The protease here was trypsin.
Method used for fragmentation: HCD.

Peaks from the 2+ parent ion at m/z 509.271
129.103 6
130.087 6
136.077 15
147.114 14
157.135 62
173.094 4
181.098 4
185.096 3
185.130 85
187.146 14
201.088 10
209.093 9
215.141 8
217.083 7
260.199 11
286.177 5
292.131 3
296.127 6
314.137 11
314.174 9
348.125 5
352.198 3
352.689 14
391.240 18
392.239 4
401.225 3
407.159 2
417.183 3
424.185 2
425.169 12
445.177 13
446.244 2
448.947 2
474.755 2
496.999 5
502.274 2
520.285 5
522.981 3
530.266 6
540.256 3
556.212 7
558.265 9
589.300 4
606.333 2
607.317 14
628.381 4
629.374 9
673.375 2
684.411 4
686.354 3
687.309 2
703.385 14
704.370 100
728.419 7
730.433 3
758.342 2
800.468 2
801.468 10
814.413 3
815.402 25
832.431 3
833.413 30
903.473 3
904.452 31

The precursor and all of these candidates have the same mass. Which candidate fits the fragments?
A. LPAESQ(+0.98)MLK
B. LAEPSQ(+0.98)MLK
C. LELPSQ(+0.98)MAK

Best fit: B
Matched b and y fragment ions: 7 for A, 12 for B and 2 for C.

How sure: 99%
Fragment matches:
m/z 147.114: y1+
m/z 260.199: y2+
m/z 391.240: y3+
m/z 520.285: y4+
m/z 607.317: y5+
m/z 704.370: y6+
m/z 352.689: y6++
m/z 833.413: y7+
m/z 904.452: y8+
m/z 185.130: b2+
m/z 314.174: b3+
m/z 758.342: b7+
m/z 129.103: y1-H2O+
m/z 130.087: y1-NH3+
m/z 502.274: y4-H2O+
m/z 589.300: y5-H2O+
m/z 686.354: y6-H2O+
m/z 815.402: y7-H2O+
m/z 157.135: a2+
m/z 286.177: a3+
m/z 173.094: internal AE-CO
m/z 201.088: internal AE
m/z 217.083: internal SQ(+0.98)
m/z 296.127: internal EPS-H2O
m/z 314.137: internal EPS
m/z 348.125: internal SQ(+0.98)M
m/z 445.177: internal PSQ(+0.98)M
m/z 558.265: internal PSQ(+0.98)ML